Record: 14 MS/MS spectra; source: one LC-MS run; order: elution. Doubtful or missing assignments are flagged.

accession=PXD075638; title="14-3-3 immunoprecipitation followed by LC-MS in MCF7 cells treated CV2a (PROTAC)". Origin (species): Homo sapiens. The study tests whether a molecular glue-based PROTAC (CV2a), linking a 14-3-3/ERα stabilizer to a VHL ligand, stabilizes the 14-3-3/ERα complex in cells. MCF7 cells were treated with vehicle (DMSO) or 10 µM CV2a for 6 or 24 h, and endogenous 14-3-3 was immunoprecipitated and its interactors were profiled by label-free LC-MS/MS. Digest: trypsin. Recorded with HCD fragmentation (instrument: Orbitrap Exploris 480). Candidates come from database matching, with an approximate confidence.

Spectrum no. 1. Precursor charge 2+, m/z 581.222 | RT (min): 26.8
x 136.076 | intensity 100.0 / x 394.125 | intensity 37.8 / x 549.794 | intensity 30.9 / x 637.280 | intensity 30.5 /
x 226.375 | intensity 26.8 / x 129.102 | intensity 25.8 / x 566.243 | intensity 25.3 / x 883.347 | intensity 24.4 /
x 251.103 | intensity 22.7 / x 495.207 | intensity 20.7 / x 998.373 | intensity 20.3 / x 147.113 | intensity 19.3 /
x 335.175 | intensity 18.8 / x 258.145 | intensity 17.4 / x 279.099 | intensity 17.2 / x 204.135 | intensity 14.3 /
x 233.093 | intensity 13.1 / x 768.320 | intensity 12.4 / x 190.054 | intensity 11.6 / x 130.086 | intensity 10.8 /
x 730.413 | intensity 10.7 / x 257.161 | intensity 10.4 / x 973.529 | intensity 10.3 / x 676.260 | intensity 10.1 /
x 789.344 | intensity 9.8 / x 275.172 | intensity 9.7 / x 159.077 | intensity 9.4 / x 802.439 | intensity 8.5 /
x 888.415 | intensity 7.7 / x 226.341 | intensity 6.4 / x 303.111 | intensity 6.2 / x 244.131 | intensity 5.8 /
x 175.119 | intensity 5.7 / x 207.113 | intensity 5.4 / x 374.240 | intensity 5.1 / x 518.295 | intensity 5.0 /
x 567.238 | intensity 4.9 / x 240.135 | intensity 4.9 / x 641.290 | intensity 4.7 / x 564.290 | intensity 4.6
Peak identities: 147.113 = y(1)+, 335.175 = y(2)+, 495.207 = y(3)+, 566.243 = y(4)+, 637.280 = y(5)+, 768.320 = y(6)+, 883.347 = y(7)+, 998.373 = y(8)+, 279.099 = b(2)+, 394.125 = b(3)+, 129.102 = y(1)-H2O+, 130.086 = y(1)-NH3+, 251.103 = a(2)+, 303.111 = AAC[Carbamidomethyl] internal, 136.076 = imm Y
ID: YDDMAAC[Carbamidomethyl]M[Carbamidomethyl]K
How sure: 75%

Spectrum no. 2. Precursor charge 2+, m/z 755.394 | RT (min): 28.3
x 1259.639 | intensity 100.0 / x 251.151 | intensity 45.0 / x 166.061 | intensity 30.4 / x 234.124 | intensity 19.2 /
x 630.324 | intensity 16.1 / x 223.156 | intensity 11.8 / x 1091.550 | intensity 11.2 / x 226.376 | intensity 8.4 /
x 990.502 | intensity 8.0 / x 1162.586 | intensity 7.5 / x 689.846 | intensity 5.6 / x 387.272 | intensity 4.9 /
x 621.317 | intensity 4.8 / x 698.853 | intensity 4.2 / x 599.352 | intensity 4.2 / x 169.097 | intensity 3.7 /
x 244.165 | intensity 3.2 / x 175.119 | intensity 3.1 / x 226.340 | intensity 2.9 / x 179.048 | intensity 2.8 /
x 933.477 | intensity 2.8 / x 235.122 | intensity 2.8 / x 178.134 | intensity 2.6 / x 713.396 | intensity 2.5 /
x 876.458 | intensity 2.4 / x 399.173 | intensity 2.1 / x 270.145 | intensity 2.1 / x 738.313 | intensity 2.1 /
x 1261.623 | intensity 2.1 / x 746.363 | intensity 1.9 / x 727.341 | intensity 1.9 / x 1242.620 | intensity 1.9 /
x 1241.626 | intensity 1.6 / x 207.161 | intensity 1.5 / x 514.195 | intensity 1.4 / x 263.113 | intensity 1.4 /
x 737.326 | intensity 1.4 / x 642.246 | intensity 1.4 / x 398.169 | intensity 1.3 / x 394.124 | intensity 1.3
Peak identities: 175.119 = y(1)+, 387.272 = y(3)+, 599.352 = y(5)+, 713.396 = y(6)+, 876.458 = y(7)+, 933.477 = y(8)+, 990.502 = y(9)+, 1091.550 = y(10)+, 1162.586 = y(11)+, 1259.639 = y(12)+, 630.324 = y(12)++, 698.853 = y(13)++, 251.151 = b(2)+, 1241.626 = y(12)-H2O+, 1242.620 = y(12)-NH3+, 621.317 = y(12)-H2O++, 689.846 = y(13)-H2O++, 223.156 = a(2)+, 169.097 = PA internal, 270.145 = PAT internal
ID: IHPATGGYNPDLVR
How sure: 99%
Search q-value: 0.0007
Organism: Homo sapiens
Peptide ends: one end was not made by the enzyme

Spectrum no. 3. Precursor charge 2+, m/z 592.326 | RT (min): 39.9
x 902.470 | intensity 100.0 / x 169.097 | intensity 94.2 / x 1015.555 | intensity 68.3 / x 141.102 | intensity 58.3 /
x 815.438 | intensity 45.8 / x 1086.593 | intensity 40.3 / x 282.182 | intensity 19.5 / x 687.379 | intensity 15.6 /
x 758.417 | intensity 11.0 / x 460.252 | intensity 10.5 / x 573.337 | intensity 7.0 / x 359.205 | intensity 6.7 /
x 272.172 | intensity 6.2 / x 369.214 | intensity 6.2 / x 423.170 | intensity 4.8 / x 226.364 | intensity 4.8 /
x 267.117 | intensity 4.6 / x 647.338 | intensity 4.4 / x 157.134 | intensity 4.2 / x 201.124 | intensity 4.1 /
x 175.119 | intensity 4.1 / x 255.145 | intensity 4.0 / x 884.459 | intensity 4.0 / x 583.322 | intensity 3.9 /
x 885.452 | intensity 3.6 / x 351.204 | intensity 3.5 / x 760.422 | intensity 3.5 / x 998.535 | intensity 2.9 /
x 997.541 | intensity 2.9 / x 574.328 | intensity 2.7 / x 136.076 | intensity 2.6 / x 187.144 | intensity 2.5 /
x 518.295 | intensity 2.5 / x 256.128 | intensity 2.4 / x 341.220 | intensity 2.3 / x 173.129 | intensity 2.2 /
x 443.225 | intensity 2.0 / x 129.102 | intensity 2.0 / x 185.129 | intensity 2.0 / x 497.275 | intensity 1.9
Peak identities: 175.119 = y(1)+, 272.172 = y(2)+, 359.205 = y(3)+, 460.252 = y(4)+, 573.337 = y(5)+, 687.379 = y(6)+, 758.417 = y(7)+, 815.438 = y(8)+, 902.470 = y(9)+, 1015.555 = y(10)+, 1086.593 = y(11)+, 169.097 = b(2)+, 282.182 = b(3)+, 369.214 = b(4)+, 497.275 = b(6)+, 255.145 = y(2)-NH3+, 443.225 = y(4)-NH3+, 884.459 = y(9)-H2O+, 885.452 = y(9)-NH3+, 997.541 = y(10)-H2O+, 998.535 = y(10)-NH3+, 351.204 = b(4)-H2O+, 141.102 = a(2)+, 341.220 = a(4)+, 583.322 = parent-H2O++, 157.134 = AL-CO internal, 173.129 = LS-CO internal, 185.129 = AL internal, 201.124 = LS internal
ID: PALSGANLTSPR
How sure: 99%
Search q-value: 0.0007
Organism: Homo sapiens
Peptide ends: one end was not made by the enzyme

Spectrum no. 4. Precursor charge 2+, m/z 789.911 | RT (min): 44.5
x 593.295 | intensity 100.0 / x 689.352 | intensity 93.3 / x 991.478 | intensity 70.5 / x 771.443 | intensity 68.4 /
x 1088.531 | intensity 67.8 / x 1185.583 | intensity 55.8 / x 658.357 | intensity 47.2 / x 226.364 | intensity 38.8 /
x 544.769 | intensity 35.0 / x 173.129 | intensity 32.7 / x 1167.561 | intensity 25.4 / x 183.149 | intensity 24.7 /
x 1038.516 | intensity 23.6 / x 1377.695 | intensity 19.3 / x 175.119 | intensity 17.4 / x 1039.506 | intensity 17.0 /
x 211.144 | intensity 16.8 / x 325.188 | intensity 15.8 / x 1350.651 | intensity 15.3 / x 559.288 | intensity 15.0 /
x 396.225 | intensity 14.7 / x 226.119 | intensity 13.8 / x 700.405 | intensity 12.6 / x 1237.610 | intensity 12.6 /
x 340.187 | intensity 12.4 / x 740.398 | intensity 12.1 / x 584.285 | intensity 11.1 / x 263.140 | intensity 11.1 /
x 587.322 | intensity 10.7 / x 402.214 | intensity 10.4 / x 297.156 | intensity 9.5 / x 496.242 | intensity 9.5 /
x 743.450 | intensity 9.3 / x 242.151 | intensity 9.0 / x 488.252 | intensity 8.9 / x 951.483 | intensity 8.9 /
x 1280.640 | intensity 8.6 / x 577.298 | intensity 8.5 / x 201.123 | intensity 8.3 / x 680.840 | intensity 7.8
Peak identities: 175.119 = y(1)+, 951.483 = y(7)+, 1038.516 = y(8)+, 1167.561 = y(9)+, 584.285 = y(9)++, 1280.640 = y(10)+, 1377.695 = y(11)+, 689.352 = y(11)++, 201.123 = b(2)+, 680.840 = y(11)-NH3++, 173.129 = a(2)+, 340.187 = PLE internal
ID: SIPLESC[Carbamidomethyl]FNINKR isolated at M+1
How sure: 99%
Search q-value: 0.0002
Organism: Homo sapiens

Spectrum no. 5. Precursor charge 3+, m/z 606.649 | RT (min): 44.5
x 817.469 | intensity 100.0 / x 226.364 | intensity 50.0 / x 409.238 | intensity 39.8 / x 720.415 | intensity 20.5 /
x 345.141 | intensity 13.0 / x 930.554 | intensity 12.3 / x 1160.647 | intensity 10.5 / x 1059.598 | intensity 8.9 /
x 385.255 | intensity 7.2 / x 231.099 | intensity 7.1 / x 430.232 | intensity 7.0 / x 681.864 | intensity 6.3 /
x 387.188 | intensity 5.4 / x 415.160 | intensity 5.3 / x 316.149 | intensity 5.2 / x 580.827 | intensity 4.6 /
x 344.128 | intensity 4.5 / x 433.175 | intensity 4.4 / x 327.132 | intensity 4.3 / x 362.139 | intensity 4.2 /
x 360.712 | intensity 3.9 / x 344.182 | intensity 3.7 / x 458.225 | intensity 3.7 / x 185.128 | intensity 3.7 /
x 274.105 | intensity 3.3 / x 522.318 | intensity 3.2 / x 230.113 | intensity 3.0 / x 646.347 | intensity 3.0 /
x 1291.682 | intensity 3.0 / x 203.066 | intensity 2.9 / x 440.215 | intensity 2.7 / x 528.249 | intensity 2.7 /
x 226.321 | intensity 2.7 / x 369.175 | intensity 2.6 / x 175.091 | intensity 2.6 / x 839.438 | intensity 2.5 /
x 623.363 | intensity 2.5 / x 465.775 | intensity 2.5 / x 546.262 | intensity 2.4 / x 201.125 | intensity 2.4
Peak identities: no ion series assigned
ID: unidentified

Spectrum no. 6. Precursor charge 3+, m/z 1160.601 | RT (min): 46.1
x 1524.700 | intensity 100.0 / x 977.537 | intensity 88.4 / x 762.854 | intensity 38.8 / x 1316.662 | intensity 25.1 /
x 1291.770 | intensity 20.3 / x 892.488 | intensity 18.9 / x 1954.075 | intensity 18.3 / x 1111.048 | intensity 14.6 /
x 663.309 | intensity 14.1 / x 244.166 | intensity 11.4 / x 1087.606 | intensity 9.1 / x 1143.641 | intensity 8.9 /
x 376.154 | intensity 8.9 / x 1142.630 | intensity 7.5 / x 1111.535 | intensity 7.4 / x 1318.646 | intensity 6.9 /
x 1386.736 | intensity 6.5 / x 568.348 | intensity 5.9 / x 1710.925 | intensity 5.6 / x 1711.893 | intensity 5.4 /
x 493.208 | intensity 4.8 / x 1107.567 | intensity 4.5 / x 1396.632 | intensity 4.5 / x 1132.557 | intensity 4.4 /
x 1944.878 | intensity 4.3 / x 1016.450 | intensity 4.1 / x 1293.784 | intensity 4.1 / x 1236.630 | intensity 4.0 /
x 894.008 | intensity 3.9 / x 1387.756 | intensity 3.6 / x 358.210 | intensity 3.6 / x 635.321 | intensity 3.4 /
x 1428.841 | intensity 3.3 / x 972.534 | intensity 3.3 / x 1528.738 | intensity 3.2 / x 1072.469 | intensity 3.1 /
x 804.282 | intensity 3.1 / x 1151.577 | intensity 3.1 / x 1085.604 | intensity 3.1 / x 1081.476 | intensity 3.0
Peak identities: 244.166 = y(2)+, 358.210 = y(3)+, 568.348 = y(5)+, 892.488 = y(16)++, 1954.075 = y(18)+, 977.537 = y(18)++
ID: IWYHTFYN[Deamidated]ELRVAPDEHPILLTEAPLNPK isolated at M+2
How sure: 25%
Could also be: IWYHTFYNELRVAPDEHPILLTEAPLNPK isolated at M+3 - 10%
The extra dalton could be deamidation or an isotope peak.

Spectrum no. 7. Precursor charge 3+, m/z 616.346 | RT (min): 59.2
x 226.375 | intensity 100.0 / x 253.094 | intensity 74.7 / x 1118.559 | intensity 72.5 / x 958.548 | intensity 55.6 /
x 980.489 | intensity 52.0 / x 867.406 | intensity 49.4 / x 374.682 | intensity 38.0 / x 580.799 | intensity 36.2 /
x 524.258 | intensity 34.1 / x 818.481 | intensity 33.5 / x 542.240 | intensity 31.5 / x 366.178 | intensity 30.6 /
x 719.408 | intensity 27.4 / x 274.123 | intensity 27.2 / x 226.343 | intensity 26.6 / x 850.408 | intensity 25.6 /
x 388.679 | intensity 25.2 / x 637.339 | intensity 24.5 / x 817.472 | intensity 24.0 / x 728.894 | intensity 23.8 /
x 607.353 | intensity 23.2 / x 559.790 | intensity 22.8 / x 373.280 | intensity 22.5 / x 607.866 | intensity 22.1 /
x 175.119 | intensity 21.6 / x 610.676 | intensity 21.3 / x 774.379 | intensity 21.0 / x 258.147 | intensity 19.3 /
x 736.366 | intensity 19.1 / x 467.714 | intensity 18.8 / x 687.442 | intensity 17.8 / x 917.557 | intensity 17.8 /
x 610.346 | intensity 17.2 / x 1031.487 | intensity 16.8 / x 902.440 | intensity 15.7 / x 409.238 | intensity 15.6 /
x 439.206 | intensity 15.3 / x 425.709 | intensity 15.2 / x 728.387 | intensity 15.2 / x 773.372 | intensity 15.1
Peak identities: 687.442 = y(6)+, 542.240 = b(4)+, 388.679 = b(6)++, 439.206 = b(7)++, 467.714 = b(8)++, 524.258 = b(9)++, 580.799 = b(10)++, 637.339 = b(11)++, 258.147 = y(2)-NH3+, 728.387 = b(13)-H2O++, 610.346 = parent-H2O+++, 610.676 = parent-NH3+++, 728.894 = b(13)-H2O++ M+1
ID: C[Pyro-carbamidomethyl]RIEPHTGLLLLSVQK
How sure: 35%

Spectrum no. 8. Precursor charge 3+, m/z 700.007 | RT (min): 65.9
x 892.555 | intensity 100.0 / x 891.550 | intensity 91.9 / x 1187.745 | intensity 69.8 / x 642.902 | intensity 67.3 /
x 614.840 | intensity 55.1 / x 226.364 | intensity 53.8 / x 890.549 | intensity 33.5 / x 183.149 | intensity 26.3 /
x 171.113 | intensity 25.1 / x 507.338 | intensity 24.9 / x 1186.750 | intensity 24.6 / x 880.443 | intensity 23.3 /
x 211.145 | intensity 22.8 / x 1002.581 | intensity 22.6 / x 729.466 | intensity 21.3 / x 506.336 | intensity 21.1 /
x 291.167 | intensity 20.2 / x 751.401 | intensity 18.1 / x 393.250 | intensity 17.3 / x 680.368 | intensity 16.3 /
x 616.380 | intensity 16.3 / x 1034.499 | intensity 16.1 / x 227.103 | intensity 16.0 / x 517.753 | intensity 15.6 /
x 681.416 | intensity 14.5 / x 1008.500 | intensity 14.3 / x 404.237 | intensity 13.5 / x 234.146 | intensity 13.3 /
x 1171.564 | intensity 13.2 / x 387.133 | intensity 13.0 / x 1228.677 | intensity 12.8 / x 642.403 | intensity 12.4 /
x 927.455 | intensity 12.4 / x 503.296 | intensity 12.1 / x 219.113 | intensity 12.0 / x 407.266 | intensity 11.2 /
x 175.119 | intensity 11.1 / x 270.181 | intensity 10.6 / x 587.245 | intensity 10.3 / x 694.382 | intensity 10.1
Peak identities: 234.146 = y(2)+, 680.368 = y(5)+, 751.401 = y(6)+, 880.443 = y(7)+, 1008.500 = y(8)+, 1171.564 = y(9)+, 171.113 = b(2)+, 270.181 = b(3)+, 927.455 = b(9)+
ID: GIVDQSQQAYQEAFE[Carbamidomethyl]ISK
How sure: 30%
Could also be: GIVDQSQQAYQEAFEISK[Carbamidomethyl] - 10%
Too few site-determining ions to place the modification firmly.

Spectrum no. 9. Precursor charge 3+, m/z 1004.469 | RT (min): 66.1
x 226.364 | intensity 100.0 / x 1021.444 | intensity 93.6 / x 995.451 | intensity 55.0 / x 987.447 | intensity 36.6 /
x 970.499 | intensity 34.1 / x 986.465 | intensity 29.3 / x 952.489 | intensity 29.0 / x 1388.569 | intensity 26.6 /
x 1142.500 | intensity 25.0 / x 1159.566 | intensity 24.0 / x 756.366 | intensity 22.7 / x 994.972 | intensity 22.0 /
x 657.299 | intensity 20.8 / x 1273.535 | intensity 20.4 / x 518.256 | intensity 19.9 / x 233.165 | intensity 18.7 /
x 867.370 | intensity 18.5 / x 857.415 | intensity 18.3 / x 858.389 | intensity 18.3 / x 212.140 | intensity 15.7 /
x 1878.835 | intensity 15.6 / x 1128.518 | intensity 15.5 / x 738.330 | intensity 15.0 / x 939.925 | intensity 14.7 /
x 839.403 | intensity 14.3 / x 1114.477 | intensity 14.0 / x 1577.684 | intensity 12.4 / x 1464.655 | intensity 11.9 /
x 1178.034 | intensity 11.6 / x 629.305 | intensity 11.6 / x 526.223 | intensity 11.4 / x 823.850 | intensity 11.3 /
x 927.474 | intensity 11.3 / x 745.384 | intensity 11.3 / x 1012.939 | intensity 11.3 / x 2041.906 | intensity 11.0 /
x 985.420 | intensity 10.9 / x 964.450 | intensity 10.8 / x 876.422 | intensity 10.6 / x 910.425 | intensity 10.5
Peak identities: 738.330 = y(6)+, 867.370 = y(7)+, 1142.500 = y(9)+, 1273.535 = y(10)+, 1388.569 = y(11)+, 2041.906 = y(17)+, 1021.444 = y(17)++, 1128.518 = y(19)++, 1178.034 = y(20)++, 657.299 = b(6)+, 756.366 = b(7)+, 857.415 = b(8)+, 970.499 = b(9)+, 1012.939 = y(17)-NH3++, 839.403 = b(8)-H2O+, 952.489 = b(9)-H2O+, 233.165 = a(2)+, 629.305 = a(6)+, 526.223 = PGQQD internal
ID: FLSN[Deamidated]GHVTIPGQQDKDMFQETMEAMR
How sure: 80%

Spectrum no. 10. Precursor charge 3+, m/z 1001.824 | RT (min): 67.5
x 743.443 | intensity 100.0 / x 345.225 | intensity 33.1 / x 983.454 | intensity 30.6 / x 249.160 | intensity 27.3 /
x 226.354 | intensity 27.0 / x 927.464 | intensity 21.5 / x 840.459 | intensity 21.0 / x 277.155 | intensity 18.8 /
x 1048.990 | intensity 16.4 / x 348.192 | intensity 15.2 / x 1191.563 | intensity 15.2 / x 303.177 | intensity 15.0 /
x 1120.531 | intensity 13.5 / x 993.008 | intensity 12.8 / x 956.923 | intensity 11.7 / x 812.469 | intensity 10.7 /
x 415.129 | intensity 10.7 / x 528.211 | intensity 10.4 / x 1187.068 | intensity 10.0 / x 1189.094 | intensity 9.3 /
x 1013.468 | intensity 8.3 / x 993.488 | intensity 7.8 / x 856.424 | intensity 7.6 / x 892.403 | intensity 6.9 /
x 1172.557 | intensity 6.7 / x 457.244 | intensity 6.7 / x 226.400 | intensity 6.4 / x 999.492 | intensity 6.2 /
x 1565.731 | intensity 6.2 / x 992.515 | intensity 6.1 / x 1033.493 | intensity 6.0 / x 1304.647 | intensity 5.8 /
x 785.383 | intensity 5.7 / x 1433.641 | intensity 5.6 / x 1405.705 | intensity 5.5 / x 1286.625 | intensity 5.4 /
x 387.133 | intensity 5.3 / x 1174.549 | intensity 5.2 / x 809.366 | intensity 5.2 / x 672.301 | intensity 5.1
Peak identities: 1033.493 = y(9)+, 1120.531 = y(10)+, 1191.563 = y(11)+, 1304.647 = y(12)+, 1405.705 = y(13)+, 1565.731 = y(14)+, 1174.549 = y(11)-NH3+, 1286.625 = y(12)-H2O+
ID: ETNLRYLALESM[Oxidation]C[Carbamidomethyl]TLASSEFSHEAVK isolated at M+1
How sure: 55%

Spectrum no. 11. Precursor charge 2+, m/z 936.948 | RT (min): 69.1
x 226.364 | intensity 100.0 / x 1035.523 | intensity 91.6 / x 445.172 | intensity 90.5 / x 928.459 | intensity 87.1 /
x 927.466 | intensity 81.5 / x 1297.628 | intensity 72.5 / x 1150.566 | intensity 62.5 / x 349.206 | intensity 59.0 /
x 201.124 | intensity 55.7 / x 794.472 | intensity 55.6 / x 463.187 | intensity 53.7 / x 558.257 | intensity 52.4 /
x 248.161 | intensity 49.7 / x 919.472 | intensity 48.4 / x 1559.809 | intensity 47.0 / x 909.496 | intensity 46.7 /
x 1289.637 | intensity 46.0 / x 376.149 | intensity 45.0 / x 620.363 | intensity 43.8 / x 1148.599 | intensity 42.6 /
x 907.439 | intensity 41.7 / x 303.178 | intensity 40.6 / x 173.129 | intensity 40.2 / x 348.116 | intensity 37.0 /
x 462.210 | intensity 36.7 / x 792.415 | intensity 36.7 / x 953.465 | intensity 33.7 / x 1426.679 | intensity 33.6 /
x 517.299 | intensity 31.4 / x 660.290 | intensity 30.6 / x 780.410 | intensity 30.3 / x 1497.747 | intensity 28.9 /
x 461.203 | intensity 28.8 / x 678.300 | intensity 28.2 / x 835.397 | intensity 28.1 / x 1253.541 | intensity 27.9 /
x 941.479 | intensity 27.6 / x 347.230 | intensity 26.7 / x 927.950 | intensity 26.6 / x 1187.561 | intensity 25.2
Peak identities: 248.161 = y(2)+, 349.206 = y(3)+, 620.363 = y(6)+, 792.415 = y(8)+, 907.439 = y(9)+, 1035.523 = y(10)+, 1150.566 = y(11)+, 1297.628 = y(12)+, 1497.747 = y(14)+, 376.149 = b(3)+, 463.187 = b(4)+, 1253.541 = b(11)+, 445.172 = b(4)-H2O+, 558.257 = b(5)-H2O+, 927.950 = parent-H2O++, 173.129 = SL-CO internal, 201.124 = SL internal
ID: [Formyl]-EAFSLFDKDGDGTITTK
How sure: 85%
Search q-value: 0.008
Organism: Homo sapiens

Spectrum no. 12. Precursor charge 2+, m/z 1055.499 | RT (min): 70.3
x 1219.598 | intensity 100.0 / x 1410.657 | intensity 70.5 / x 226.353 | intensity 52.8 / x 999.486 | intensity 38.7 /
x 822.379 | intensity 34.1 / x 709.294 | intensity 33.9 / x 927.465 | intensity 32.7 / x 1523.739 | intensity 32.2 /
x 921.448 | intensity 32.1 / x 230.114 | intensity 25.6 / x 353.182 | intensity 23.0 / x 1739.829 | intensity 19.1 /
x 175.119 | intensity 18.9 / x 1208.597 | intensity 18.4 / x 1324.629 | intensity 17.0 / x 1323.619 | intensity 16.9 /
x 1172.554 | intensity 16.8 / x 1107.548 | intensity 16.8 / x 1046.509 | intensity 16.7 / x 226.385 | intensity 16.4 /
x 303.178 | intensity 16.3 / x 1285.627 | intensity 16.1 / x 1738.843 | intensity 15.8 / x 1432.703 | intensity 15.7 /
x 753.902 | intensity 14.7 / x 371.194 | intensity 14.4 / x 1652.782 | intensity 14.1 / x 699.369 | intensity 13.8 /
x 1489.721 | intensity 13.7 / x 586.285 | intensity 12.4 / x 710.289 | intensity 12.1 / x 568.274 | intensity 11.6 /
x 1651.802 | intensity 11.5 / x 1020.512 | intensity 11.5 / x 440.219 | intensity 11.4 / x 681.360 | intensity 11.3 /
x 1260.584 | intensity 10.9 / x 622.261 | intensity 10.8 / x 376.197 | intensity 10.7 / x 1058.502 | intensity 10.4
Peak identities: 175.119 = y(1)+, 376.197 = y(3)+, 622.261 = y(5)+, 709.294 = y(6)+, 822.379 = y(7)+, 921.448 = y(8)+, 1020.512 = y(9)+, 1107.548 = y(10)+, 1208.597 = y(11)+, 1323.619 = y(12)+, 1410.657 = y(13)+, 1523.739 = y(14)+, 1651.802 = y(15)+, 1738.843 = y(16)+, 371.194 = b(3)+, 586.285 = b(5)+, 699.369 = b(6)+, 353.182 = b(3)-H2O+, 440.219 = b(4)-H2O+, 568.274 = b(5)-H2O+, 681.360 = b(6)-H2O+, 1324.629 = y(12)+ M+1
ID: ELQSQISDTSVVLSMDNSR isolated at M+1
How sure: 90%

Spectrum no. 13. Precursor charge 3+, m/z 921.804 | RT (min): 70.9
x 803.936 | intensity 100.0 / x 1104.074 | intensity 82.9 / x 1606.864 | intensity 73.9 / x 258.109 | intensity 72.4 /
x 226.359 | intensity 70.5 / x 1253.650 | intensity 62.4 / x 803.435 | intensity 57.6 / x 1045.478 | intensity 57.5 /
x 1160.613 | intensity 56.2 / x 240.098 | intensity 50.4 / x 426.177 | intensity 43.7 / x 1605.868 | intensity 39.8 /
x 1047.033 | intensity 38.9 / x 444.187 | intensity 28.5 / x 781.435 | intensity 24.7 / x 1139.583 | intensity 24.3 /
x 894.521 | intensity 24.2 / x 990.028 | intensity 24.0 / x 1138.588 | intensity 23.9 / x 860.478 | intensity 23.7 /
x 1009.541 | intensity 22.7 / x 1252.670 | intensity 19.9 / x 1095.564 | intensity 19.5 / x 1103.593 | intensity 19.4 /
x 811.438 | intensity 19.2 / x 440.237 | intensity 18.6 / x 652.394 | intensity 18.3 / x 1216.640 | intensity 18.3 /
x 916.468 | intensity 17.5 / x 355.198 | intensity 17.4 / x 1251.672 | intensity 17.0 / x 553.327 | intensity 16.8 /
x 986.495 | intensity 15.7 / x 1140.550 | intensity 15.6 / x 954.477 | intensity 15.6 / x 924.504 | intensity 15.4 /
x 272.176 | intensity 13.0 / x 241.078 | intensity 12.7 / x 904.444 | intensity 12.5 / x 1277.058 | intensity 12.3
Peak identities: 440.237 = y(3)+, 553.327 = y(4)+, 652.394 = y(5)+, 781.435 = y(6)+, 894.521 = y(7)+, 1009.541 = y(8)+, 1138.588 = y(9)+, 1251.672 = y(10)+, 1605.868 = y(13)+, 803.435 = y(13)++, 924.504 = y(15)++, 990.028 = y(16)++, 1047.033 = y(17)++, 1104.074 = y(18)++, 1160.613 = y(19)++, 1253.650 = y(20)++, 258.109 = b(2)+, 444.187 = b(3)+, 1095.564 = y(18)-NH3++, 240.098 = b(2)-H2O+, 241.078 = b(2)-NH3+, 426.177 = b(3)-H2O+, 355.198 = PEK internal, 803.936 = y(13)++ M+1, 1139.583 = y(9)+ M+1, 1252.670 = y(10)+ M+1, 1606.864 = y(13)+ M+1
ID: EQWLNNMQ[Deamidated]IPEKLEDLEVIQHR
How sure: 75%

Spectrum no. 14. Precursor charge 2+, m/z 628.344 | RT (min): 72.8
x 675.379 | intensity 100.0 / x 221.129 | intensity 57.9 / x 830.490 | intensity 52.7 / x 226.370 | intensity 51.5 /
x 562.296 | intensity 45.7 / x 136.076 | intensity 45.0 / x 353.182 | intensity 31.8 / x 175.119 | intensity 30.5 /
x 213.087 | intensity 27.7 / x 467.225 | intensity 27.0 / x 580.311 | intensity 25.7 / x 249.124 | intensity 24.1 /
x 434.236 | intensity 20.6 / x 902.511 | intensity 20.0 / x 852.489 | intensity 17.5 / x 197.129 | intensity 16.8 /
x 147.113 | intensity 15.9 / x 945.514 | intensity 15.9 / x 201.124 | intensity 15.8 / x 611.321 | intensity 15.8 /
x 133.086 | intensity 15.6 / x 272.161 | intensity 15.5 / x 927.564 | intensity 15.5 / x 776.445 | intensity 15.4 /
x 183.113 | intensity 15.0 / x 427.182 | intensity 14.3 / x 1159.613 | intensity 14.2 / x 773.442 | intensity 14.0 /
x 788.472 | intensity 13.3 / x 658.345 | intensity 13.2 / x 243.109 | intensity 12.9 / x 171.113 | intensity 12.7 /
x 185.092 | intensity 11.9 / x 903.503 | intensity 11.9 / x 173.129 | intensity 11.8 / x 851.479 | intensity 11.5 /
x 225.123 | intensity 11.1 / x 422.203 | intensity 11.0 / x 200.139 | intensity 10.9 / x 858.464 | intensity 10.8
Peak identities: 147.113 = y(1)+, 773.442 = y(7)+, 200.139 = y(2)-H2O+, 201.124 = y(2)-NH3+, 171.113 = a(2)+
ID: TPNAVVIVEDAK
How sure: 35%
Could also be: VPGQQALSRGDK - 5%
Different peptides fit this precursor.